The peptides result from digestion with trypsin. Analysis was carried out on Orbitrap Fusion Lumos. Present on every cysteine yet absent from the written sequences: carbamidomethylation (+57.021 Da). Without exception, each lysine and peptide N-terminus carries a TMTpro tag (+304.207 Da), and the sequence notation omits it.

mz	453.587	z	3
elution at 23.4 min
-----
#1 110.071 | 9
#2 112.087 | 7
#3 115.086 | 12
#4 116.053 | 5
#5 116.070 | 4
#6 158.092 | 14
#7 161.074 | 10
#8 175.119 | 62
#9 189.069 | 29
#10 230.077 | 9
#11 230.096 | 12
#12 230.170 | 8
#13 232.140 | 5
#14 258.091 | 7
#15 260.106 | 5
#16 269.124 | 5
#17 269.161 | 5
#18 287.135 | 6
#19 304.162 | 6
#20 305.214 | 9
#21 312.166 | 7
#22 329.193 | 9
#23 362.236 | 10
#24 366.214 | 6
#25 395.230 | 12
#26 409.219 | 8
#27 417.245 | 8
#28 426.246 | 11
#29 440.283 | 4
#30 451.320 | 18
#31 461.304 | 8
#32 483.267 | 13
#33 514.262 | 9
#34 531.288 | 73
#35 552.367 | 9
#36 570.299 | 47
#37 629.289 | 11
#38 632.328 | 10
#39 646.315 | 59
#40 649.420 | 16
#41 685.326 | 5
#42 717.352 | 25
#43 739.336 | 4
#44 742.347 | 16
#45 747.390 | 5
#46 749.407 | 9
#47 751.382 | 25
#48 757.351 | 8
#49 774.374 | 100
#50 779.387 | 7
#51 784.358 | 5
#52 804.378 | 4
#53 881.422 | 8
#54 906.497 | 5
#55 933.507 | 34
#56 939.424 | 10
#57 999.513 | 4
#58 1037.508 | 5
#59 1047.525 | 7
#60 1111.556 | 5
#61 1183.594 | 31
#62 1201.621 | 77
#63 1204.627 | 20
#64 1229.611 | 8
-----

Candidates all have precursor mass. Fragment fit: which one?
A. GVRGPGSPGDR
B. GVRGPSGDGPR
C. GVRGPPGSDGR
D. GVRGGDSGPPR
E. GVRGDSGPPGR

Selected: E, GVRGDSGPPGR.

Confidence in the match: 99%
Assignments: 112.09 = imm(R-NH3), 158.09 = y1-NH3, 175.12 = y1, 232.14 = y2, 305.21 = intact tag, 312.17 = y3-NH3, 329.19 = y3, 362.24 = b1, 395.23 = b5^2, 409.22 = y4-NH3, 426.25 = y4, 461.30 = b2, 483.27 = y5, 570.30 = y6, 685.33 = y7, 742.35 = y8, 881.42 = y9-NH3, 933.51 = b7